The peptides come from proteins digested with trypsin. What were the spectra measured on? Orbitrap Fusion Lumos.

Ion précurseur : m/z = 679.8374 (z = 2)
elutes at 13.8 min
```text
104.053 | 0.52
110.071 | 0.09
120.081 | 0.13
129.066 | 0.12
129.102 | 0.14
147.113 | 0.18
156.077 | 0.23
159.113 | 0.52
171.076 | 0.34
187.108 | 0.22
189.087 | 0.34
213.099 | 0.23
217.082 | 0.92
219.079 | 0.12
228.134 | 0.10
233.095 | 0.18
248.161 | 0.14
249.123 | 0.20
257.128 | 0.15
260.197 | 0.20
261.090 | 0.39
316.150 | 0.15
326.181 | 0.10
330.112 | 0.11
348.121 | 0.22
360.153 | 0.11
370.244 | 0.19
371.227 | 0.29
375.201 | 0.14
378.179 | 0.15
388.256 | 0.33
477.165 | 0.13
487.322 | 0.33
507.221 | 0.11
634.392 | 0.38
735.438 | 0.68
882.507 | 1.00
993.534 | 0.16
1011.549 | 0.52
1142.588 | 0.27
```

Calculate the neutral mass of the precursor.
1357.660 Da; that is (m/z − 1.00728) times 2.

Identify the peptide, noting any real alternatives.
TDMEFTFVQLK
Probability correct: 0.99
Competing matches: none

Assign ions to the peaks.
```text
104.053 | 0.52 M immonium
110.071 | 0.09 ?
120.081 | 0.13 F immonium
129.066 | 0.12 ?
129.102 | 0.14 y1-H2O
147.113 | 0.18 y1
156.077 | 0.23 ?
159.113 | 0.52 ?
171.076 | 0.34 ?
187.108 | 0.22 ?
189.087 | 0.34 a2
213.099 | 0.23 ?
217.082 | 0.92 b2
219.079 | 0.12 ?
228.134 | 0.10 int. VQ
233.095 | 0.18 int. ME-CO
248.161 | 0.14 ?
249.123 | 0.20 int. FT
257.128 | 0.15 ?
260.197 | 0.20 y2
261.090 | 0.39 int. ME
316.150 | 0.15 ?
326.181 | 0.10 ?
330.112 | 0.11 b3-H2O
348.121 | 0.22 b3
360.153 | 0.11 ?
370.244 | 0.19 y3-H2O
371.227 | 0.29 y3-NH3
375.201 | 0.14 int. FVQ
378.179 | 0.15 ?
388.256 | 0.33 y3
477.165 | 0.13 b4
487.322 | 0.33 y4
507.221 | 0.11 ?
634.392 | 0.38 y5
735.438 | 0.68 y6
882.507 | 1.00 y7
993.534 | 0.16 y8-H2O
1011.549 | 0.52 y8
1142.588 | 0.27 y9
```